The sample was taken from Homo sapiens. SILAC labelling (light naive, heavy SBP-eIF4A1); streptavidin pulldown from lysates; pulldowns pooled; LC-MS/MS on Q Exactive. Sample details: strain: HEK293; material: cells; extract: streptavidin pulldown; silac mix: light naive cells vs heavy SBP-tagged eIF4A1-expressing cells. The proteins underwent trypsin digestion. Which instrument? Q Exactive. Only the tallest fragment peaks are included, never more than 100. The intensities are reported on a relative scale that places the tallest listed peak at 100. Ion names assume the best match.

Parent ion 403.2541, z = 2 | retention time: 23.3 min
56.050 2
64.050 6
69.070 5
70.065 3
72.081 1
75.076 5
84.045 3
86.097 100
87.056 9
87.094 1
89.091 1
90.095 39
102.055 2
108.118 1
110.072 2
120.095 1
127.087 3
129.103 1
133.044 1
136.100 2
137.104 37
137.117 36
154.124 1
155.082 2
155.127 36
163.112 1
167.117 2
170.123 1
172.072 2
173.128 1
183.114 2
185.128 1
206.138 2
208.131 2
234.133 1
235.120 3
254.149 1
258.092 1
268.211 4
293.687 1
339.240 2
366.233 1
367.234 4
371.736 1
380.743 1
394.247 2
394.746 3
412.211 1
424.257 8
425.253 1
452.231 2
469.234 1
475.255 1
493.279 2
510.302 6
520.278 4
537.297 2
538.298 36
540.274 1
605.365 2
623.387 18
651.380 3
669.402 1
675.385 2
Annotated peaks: 155.127 is y1 | 268.211 is y2 | 254.149 is b2 | 367.234 is b3 | 424.257 is b4 | 538.298 is b5 | 651.380 is b6 | 137.117 is y1-H2O | 339.240 is a3 | 510.302 is a5 | 623.387 is a6 | 394.247 is parent-H2O²⁺ | 394.746 is parent-NH3²⁺ | 172.072 is GN internal | 86.097 is immonium L/I | 87.056 is immonium N
Top candidate: R(+10.01)SIGNIK(+8.01)
Chance of being right: 50%
Alternative assignments: R(+10.01)SLGNIK(+8.01) (prob. 50%)
Neutral mass: 804.494 Da